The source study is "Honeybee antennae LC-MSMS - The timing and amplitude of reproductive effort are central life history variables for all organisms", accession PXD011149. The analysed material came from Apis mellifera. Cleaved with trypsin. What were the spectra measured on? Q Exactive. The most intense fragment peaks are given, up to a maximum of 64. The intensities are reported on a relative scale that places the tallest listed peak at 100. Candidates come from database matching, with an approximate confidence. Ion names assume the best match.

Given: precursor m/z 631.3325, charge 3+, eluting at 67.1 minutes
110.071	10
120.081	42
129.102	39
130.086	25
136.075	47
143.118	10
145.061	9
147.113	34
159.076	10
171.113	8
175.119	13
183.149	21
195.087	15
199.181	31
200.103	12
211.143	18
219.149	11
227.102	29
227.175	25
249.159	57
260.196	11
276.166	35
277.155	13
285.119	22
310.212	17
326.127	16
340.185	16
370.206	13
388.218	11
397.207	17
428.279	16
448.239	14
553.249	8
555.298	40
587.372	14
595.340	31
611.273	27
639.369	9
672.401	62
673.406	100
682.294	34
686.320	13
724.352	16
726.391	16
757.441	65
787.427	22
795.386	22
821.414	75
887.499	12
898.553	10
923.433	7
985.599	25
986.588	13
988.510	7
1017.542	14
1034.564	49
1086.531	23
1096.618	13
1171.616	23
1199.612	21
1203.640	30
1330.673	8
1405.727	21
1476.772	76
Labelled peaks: 147.113: y(1); 1017.542: y(8); 1203.640: y(10); 1405.727: y(12); 1476.772: y(13); 145.061: b(2); 129.102: y(1)-H2O; 130.086: y(1)-NH3; 285.119: b(4)-H2O; 686.320: b(14)-NH3²⁺
Proposed sequence: SGTGIAAMSVMRPELIMK
Reliability: high, 90%
Not ruled out: none
Modified residues: none
Molecular formula: C80H142N22O24S3
Calculated mass: 1890.9729 Da
Precursor error: +1.4 ppm
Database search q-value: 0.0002
Protein: V-type proton ATPase proteolipid subunit (vha16, A0A8U0WQ65)
Protein positions: 36-53
Measured neutral mass: 1890.976 Da
Order taken from the database: S1-G2, T3-I5, A7-M8, S9-V10, M11-M17